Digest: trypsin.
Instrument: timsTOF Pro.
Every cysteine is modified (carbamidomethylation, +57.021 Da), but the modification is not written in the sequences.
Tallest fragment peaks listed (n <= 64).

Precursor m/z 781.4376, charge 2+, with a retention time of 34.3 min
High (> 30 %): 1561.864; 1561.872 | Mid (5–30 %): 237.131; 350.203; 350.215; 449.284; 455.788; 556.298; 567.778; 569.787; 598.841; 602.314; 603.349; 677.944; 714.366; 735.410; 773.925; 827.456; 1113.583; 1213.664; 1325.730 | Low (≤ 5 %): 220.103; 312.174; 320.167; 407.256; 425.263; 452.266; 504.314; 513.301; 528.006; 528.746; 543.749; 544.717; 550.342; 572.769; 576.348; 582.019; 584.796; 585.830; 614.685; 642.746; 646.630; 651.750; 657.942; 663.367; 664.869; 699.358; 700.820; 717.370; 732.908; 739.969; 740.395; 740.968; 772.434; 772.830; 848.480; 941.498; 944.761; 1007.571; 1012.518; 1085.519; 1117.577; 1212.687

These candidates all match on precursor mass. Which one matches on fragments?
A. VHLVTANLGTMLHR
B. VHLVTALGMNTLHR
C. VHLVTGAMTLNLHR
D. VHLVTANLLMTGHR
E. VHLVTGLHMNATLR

Candidate A. Matched ions (b and y): 15 for A, 11 for B, 10 for C, 13 for D and 8 for E.

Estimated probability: 99%
Peaks accounted for: 312.17 y2 | 425.26 y3 | 556.30 y4 | 714.37 y6 | 827.46 y7 | 941.50 y8 | 1012.52 y9 | 1113.58 y10 | 1325.73 y12 | 663.37 y12 2+ | 237.13 b2 | 350.22 b3 | 449.28 b4 | 550.34 b5 | 735.41 b7 | 848.48 b8 | 603.35 b6-H2O | 772.43 precursor-H2O 2+